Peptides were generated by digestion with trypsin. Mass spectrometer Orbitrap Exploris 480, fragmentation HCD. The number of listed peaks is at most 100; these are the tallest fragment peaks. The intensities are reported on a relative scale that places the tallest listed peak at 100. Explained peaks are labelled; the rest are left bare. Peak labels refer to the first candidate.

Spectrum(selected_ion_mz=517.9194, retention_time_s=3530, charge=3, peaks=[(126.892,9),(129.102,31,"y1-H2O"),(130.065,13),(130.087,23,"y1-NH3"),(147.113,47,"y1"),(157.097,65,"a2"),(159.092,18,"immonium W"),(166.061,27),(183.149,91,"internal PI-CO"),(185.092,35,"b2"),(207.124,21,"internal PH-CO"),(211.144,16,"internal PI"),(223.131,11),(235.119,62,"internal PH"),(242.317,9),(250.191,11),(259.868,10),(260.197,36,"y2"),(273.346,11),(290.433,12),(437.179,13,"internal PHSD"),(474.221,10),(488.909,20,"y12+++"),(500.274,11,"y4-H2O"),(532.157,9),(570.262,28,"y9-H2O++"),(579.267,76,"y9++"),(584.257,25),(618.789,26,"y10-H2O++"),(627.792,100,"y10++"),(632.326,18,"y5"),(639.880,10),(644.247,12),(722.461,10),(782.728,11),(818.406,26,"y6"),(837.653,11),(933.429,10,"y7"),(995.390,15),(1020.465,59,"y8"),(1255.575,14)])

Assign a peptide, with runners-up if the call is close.
#1 SPIPHSDWNEELK 0.99